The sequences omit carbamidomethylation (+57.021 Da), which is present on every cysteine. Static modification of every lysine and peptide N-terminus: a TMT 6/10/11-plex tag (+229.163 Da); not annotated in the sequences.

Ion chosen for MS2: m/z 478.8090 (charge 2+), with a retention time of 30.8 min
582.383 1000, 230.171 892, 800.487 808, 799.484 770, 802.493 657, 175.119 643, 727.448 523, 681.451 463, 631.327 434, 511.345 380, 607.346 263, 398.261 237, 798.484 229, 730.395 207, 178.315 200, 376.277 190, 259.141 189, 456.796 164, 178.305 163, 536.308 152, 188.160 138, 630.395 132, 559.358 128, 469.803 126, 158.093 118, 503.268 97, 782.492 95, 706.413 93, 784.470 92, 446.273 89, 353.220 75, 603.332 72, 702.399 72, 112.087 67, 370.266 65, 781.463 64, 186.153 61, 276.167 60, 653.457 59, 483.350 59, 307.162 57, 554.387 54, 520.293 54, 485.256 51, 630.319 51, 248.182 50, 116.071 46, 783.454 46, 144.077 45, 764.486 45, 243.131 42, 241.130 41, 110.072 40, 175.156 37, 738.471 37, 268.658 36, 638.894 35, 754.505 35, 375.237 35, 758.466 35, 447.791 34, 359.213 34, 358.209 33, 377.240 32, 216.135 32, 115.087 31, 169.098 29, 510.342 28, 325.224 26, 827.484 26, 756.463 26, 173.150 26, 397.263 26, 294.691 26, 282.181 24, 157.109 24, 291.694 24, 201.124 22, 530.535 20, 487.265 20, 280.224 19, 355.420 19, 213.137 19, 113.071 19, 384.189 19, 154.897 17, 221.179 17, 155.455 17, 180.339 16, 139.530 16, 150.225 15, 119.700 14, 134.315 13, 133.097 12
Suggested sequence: PALAVTR
Confidence: very high
Chemical formula: C40[13C]4H78N11[15N]O11 | Backbone bonds with an ion: 6 of 6 | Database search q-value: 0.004 | Cleavage: one end was not made by the enzyme
Peak assignments: 112.087 (imm(R-NH3)), 157.109 (y1-H2O), 158.093 (y1-NH3), 175.119 (y1), 230.171 (tag ion), 259.141 (y2-NH3), 276.167 (y2), 358.209 (y3-NH3), 370.266 (a2), 375.237 (y3), 398.261 (b2), 446.273 (y4), 469.803 (precursor-H2O(2+)), 483.350 (a3), 511.345 (b3), 554.387 (a4), 559.358 (y5), 582.383 (b4), 630.395 (y6), 653.457 (a5), 681.451 (b5), 754.505 (a6), 764.486 (b6-H2O), 782.492 (b6)

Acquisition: Sampled organism(s): Arabidopsis thaliana. Recorded for this sample: strain: Col-4; material: seedlings; genotype: wild type; medium: half-strength Murashige and Skoog, 1% sucrose, agar; fraction: 5. The sample was digested using trypsin. Fragmentation: HCD; instrument: Orbitrap Fusion Lumos.